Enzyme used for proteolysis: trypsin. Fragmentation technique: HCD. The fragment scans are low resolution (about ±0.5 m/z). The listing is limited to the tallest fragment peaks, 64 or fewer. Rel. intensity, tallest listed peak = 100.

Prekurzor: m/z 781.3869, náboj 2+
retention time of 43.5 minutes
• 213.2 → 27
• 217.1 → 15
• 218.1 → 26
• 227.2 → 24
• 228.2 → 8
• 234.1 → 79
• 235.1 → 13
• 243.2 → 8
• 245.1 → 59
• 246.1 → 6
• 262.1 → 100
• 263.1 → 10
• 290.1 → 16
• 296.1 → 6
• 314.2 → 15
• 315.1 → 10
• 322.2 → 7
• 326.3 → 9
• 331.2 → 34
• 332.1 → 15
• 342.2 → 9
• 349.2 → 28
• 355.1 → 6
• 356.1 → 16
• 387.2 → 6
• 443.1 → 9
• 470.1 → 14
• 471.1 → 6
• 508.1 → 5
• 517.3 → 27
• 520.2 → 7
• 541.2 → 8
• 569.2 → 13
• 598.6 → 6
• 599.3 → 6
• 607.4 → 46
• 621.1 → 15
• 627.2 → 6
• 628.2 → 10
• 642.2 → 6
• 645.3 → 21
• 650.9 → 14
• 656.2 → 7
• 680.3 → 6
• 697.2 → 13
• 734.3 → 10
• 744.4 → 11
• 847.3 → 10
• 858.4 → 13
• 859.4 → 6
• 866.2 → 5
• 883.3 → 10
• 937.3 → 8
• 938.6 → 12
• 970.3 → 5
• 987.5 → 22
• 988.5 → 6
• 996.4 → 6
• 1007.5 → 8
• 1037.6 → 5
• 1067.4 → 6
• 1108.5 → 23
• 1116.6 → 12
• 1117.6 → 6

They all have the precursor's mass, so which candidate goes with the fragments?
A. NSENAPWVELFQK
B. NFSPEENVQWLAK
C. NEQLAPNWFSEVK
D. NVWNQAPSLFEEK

NFSPEENVQWLAK, candidate B. A count of matched b and y ions gives 2 for A, 12 for B, 1 for C and 1 for D.

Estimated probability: 99%
Explained peaks:
- 218.1: y2
- 234.1: a2
- 245.1: b2-NH3
- 262.1: b2
- 314.2: y3-NH3
- 331.2: y3
- 349.2: b3
- 517.3: y4
- 607.4: y10²⁺
- 627.2: y5-H2O
- 628.2: y5-NH3
- 645.3: y5
- 650.9: y11²⁺
- 744.4: y6
- 858.4: y7
- 859.4: y7+i
- 987.5: y8
- 988.5: y8+i
- 1116.6: y9
- 1117.6: y9+i